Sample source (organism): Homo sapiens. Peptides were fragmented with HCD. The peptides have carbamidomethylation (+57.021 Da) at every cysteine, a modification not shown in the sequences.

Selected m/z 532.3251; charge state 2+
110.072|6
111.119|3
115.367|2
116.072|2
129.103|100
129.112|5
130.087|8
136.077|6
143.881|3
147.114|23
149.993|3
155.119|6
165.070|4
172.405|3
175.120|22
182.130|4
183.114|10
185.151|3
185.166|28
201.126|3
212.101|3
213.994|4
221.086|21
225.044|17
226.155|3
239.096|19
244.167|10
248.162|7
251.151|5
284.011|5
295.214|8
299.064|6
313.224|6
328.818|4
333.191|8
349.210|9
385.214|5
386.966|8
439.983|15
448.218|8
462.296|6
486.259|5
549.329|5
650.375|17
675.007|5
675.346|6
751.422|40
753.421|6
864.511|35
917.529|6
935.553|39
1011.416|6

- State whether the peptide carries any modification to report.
  The answer is no.

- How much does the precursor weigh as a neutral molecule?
  Using (m/z − 1.00728) × 2, the mass is 1062.636 Da.

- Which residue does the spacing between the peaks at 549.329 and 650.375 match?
  Peak-to-peak difference 101.046; matches threonine (T), residue mass 101.048.

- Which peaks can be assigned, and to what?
  y1 +K at 147.114, y2 +T at 248.162, y3 +T at 349.210, y4 +L at 462.296, y5 +S at 549.329, y6 +T at 650.375, y7 +T at 751.422, y8 +I at 864.511, y9 +A at 935.553, b3 +KAI at 313.224, b9 at 917.529, y1-H2O at 129.103, y1-NH3 at 130.087, b2-H2O at 182.130, b2-NH3 at 183.114, b3-H2O at 295.214

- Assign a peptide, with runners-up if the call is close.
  {"KAITTSLTTK": "99%"}

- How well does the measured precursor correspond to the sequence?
  The mass error is +6.7 ppm, as the calculated m/z is 532.3215.

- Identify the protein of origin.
  UDP-glucose:glycoprotein glucosyltransferase 1 (UGGT1, Q9NYU2), residues 45 to 54.

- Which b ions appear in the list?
  b3 and b9.

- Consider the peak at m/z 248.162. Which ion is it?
  The ion at m/z 248.162 is y2, corresponding to the last 2 residues (TK), charge 1+.